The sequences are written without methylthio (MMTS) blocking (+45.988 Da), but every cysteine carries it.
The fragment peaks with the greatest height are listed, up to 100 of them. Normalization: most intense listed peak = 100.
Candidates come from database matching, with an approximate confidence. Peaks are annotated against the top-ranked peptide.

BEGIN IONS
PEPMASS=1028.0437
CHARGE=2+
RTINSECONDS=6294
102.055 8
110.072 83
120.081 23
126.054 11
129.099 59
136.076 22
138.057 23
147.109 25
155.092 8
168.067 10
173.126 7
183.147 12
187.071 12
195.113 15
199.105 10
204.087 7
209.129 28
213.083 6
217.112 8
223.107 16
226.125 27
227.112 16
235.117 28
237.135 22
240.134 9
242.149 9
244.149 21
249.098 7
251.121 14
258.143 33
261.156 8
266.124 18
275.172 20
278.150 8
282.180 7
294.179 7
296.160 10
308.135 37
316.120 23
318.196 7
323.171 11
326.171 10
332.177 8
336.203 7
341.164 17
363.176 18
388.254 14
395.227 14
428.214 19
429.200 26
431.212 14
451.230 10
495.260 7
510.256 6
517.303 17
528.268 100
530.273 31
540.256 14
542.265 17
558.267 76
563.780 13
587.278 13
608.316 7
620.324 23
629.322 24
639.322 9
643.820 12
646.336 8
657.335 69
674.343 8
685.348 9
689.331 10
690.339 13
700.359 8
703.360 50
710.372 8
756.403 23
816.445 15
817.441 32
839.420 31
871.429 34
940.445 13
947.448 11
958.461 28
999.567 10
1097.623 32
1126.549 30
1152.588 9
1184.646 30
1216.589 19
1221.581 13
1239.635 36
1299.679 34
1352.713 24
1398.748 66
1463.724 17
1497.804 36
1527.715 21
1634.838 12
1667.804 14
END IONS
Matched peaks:
- y2, 275.172
- y3, 388.254
- y4, 517.303
- y5, 646.336
- y6, 703.360
- y7, 816.445
- y10, 1097.623
- y11, 1184.646
- y12, 1299.679
- y13, 1398.748
- y14, 1497.804
- b5, 558.267
- b6, 657.335
- b7, 756.403
- b8, 871.429
- b9, 958.461
- b10++, 528.268
- b11, 1126.549
- b11++, 563.780
- b12, 1239.635
- b12++, 620.324
- b13, 1352.713
- y2-NH3, 258.143
- y5-NH3, 629.322
- y6-H2O, 685.348
- b5-H2O, 540.256
- b6-H2O, 639.322
- b9-H2O, 940.445
- a2, 223.107
- a5, 530.273
- internal GE, 187.071
- internal HV, 237.135
- internal IQ, 242.149
- internal PAL, 282.180
- internal HVV, 336.203
- internal IGEE, 429.200
- internal HVVD, 451.230
- immonium E, 102.055
- immonium H, 110.072
- immonium Y, 136.076
Leading candidate: SYGIHVVDSPALIGEEIQK (confident, 99%)
Theoretical neutral mass: 2054.0684 Da
Share of listed intensity explained: 56%
Cleavages seen: 13 of 18
Source protein: Succinate--CoA ligase [ADP-forming] subunit alpha (sucD, A0A5T1CZ84)
Residues: 268-286
Taxon: Campylobacter jejuni
Stretches of unproven order: S1-H5, Q18-K19

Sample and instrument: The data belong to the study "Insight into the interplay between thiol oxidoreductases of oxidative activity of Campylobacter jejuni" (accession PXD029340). Source species: Campylobacter jejuni subsp. jejuni 81116. Conditions of this sample: strain: 81116; genome: CP000814; material: cells; extract: periplasmic proteins (osmotic shock, TCA precipitation); medium: BHI with 5% fetal bovine serum; time: 16-18 h; setting: microaerobic, 37 °C. The protease here was trypsin. The experiment used Q Exactive as its mass spectrometer.